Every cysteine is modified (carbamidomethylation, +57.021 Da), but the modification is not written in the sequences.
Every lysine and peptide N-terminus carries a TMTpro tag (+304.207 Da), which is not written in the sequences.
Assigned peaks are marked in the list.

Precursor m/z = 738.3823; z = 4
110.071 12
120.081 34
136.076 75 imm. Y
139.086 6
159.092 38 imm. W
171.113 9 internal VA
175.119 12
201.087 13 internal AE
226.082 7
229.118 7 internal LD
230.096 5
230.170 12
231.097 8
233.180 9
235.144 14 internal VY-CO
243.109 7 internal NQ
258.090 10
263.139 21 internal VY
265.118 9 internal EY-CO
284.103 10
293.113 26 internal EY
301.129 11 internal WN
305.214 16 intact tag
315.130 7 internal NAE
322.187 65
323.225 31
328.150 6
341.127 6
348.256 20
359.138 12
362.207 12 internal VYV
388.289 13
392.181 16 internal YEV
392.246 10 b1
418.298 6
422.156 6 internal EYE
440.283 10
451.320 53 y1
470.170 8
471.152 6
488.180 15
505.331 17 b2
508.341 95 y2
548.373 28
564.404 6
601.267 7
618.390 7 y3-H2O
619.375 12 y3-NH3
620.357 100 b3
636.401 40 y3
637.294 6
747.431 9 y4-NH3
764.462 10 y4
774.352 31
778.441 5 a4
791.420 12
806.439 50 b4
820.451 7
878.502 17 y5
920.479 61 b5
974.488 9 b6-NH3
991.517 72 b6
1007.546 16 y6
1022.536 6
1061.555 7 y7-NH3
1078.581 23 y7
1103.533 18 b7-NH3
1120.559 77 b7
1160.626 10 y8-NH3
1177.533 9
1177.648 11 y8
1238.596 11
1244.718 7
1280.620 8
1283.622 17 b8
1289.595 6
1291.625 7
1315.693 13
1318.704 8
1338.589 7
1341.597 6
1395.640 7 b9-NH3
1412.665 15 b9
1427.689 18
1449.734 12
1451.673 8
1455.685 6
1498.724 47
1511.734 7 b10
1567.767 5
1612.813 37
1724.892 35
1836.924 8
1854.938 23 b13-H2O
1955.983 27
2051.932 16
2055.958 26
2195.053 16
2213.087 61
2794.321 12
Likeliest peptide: SLDWNAEYEVYVVAENQQGK
Reliability: 99%
Modified residues: only the fixed ones
Chemical formula: C120[13C]14H202N28[15N]4O42
Calculated mass: 2949.5005 Da
Error: -0.2 ppm
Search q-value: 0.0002
Protein: Neural cell adhesion molecule 1 (Ncam1, P13596)
Residues: 673-692
Organism: Rattus norvegicus
Precursor neutral mass: 2949.500 Da
Residues whose order the peaks leave open: Y11-V12

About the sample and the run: This one is from Rattus norvegicus. Young adult (8 weeks) and aged (70 weeks) rats received ethanol or water by gavage every other day ten times, then were tested for spatial memory and behavioral flexibility. Hippocampal proteomes and phosphoproteomes were compared between ethanol- and water-treated rats within each age group using TMTpro multiplexing, with one plex per age group fractionated into many runs. Recorded for this sample: material: hippocampus; time: aged (70 weeks old at start); tmt mix: ethanol gavage and water gavage rats; fraction: 20. Peptides were produced with trypsin as the protease. Acquisition instrument: Q Exactive HF.